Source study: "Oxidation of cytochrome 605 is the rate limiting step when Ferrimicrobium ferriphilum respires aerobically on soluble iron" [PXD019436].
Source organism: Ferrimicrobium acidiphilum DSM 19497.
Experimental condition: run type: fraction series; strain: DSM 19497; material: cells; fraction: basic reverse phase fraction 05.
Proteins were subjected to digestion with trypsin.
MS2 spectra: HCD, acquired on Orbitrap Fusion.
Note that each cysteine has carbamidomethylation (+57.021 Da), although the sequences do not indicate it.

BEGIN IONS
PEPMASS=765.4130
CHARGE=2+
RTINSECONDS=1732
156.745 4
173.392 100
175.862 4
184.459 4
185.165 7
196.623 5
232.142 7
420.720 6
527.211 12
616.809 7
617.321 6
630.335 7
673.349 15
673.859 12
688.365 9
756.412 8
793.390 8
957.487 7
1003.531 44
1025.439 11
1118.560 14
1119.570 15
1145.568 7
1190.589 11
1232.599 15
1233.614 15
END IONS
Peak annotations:
m/z 232.142: y2 +GR
m/z 688.365: y6
m/z 1145.568: y10
m/z 1232.599: y11 +S
m/z 616.809: y11++
m/z 673.349: y12++ +L
m/z 957.487: b9
m/z 756.412: precursor-H2O++
Candidate: ALLSEAEKDEIVGR
Match confidence: probable, 90%
Could also be: none in contention
Chemical formula: C65H112N18O24; Monoisotopic mass: 1528.8097 Da; Precursor error: +1.2 ppm; Share of listed intensity explained: 21%; Bonds covered: 6 of 13; Protein: Integration host factor-like helix-two turn-helix domain-containing protein (FEAC_19520, A0A0D8FVS0); Position in protein: 42-55; Species: Ferrimicrobium acidiphilum; Observed mass: 1528.811 Da; Specificity: one end was not made by the enzyme